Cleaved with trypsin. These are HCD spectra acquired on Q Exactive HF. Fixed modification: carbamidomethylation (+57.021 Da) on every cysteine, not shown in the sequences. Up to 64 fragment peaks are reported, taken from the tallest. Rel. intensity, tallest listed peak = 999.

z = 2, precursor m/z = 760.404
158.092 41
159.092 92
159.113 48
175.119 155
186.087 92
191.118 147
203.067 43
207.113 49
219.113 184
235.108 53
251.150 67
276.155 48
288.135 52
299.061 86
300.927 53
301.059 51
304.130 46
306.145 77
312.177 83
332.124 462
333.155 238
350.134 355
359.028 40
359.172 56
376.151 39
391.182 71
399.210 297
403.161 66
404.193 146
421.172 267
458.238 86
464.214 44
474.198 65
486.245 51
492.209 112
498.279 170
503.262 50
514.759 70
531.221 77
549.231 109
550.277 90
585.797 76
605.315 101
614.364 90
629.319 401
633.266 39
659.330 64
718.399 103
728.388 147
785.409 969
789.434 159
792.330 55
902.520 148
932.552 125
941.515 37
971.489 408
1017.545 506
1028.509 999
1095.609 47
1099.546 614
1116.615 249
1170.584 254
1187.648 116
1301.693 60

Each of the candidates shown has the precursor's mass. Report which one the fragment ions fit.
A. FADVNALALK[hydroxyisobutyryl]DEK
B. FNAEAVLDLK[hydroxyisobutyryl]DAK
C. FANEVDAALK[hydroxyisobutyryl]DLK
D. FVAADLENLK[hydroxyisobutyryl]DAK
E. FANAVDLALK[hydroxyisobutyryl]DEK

Which one? E, FANAVDLALK[hydroxyisobutyryl]DEK. b and y ions with a match: 8 for A, 2 for B, 4 for C, 1 for D and 14 for E.

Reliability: high
Fragment matches:
ion	m/z
a2	191.118
b2	219.113
y2	276.155
b3	333.155
y3	391.182
b4	404.193
b5	503.262
y4	605.315
y5	718.399
y6	789.434
y7	902.520
y8	1017.545
y9	1116.615
y10	1187.648
y11	1301.693